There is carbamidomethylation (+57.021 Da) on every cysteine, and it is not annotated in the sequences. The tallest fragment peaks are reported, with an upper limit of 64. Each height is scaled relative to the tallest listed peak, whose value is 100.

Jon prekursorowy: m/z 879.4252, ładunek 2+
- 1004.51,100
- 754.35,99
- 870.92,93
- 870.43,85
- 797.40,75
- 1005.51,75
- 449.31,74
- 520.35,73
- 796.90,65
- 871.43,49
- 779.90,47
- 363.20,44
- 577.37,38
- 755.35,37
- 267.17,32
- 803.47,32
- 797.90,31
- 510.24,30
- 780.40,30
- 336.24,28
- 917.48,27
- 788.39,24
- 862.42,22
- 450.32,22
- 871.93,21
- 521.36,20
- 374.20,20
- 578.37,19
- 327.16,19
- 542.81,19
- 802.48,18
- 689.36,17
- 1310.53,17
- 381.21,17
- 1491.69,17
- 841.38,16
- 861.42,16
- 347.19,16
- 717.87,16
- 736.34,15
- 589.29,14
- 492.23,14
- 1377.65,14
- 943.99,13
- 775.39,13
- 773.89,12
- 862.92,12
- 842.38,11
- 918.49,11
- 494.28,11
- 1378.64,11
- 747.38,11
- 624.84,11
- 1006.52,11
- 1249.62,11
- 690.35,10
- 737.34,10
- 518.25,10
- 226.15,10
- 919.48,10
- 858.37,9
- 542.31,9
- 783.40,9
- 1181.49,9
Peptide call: HVVIAGPQDSPFEGGTF 99%
Modifications: none
Chemical formula: C80H116N20O25
Monoisotopic mass: 1756.8420 Da
Precursor mass error: -3.5 ppm
Share of listed intensity explained: 60%
Cleavages seen: 12 of 16
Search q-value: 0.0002
From protein: Ubiquitin-conjugating enzyme E2 N (UBE2N, P61088)
Measured neutral mass: 1756.836 Da
Assigned peaks: 267.17 y2, 336.24 b3, 363.20 y4-H2O, 381.21 y4, 449.31 b4, 450.32 b4 13C, 492.23 y5-H2O, 510.24 y5, 520.35 b5, 521.36 b5 13C, 577.37 b6, 578.37 b6 13C, 624.84 b12²⁺, 689.36 b13²⁺, 717.87 b14²⁺, 736.34 y7-H2O, 754.35 y7, 755.35 y7 13C, 796.90 b16²⁺, 802.48 b8, 841.38 y8, 842.38 y8 13C, 870.43 p-H2O²⁺, 917.48 b9, 918.49 b9 13C, 1004.51 b10, 1005.51 b10 13C, 1181.49 y11, 1377.65 b13, 1378.64 b13 13C, 1491.69 b15

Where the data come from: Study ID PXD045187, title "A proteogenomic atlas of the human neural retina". The sample was taken from Homo sapiens. Recorded for this sample: material: neural retina; clinical group: healthy (no visual impairment). Proteolytic enzyme: chymotrypsin. Analysis was carried out on timsTOF Pro 2. Expect fragment mass errors of up to 0.5 m/z.